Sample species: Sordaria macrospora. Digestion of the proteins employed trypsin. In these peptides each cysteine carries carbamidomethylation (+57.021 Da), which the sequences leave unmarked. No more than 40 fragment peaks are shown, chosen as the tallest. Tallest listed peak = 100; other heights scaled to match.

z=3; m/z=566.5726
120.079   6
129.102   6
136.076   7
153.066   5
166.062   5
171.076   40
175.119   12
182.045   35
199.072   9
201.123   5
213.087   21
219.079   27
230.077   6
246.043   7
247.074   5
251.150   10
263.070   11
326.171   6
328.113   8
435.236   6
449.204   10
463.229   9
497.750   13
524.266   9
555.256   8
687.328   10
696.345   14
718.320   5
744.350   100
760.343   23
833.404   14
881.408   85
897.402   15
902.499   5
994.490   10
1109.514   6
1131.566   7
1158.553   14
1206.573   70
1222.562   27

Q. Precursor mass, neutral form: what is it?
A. 1696.696 Da, i.e. (m/z − 1.00728) × 3.

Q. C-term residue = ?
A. The residue is arginine (R).

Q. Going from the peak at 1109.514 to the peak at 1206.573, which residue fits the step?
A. Taking the difference yields 97.059, in agreement with proline (P), residue mass 97.053.

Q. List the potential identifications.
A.
  DM(+15.99)NDPDIHGYFMAR (confidence 0.99)

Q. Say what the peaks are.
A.
120.079	F immonium
136.076	Y immonium
175.119	y1
199.072	b2-64
213.087	DP internal
230.077	ND internal
251.150	IH internal
263.070	b2
326.171	PDI internal
328.113	DPD internal
463.229	PDIH internal
497.750	y8^2
524.266	y4
687.328	y5
718.320	y12^2
744.350	y6
881.408	y7
994.490	y8
1109.514	y9
1206.573	y10

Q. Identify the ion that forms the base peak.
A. The peak at m/z 744.350 is assigned to y6, which represents the last 6 residues (GYFMAR), charge 1+.

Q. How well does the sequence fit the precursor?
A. Compared with the calculated m/z (566.5731), the error amounts to -0.8 ppm.

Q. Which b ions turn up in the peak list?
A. b2.

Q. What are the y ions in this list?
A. y1, y4, y5, y6, y7, y8, y9, y10 and y12.